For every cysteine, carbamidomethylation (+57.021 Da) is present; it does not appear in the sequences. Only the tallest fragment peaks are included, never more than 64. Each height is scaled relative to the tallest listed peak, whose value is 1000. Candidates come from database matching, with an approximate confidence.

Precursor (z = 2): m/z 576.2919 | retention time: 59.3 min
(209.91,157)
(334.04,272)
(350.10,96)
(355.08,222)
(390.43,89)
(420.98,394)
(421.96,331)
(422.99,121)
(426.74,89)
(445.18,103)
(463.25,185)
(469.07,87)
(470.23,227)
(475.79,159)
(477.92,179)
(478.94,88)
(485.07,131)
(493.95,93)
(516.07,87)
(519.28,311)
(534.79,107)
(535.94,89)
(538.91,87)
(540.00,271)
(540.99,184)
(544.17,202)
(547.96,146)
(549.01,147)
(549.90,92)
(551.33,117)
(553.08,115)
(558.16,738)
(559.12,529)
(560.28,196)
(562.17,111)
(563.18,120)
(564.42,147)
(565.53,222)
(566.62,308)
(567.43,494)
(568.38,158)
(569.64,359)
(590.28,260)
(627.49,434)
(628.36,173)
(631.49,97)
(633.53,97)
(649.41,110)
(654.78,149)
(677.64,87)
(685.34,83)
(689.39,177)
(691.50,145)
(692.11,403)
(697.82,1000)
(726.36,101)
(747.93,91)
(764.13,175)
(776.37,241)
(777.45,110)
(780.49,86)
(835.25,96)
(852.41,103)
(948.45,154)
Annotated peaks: 445.18 [b4-18] | 463.25 [b4] | 470.23 [y9^2] | 519.28 [y5] | 544.17 [b5-18] | 562.17 [b5] | 567.43 [precursor-18^2] | 590.28 [y6] | 689.39 [y7] | 776.37 [y8] | 777.45 [y8+i] | 835.25 [b8] | 948.45 [b9]
Call: DPYSVAMALGK
Probability correct: 99%
Next best: none close
PTMs: none | Chemical formula: C51H82N12O16S | Theoretical neutral mass: 1150.5692 Da | Error: +0.0 ppm | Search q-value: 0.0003 | Neutral mass: 1150.569 Da | Stretches of unproven order: D1-P2, M7-A8, G10-K11

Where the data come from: Protease for the digest: trypsin. Note that fragmentation was by CID. Fragments were measured at unit resolution, so match them within 0.5 m/z.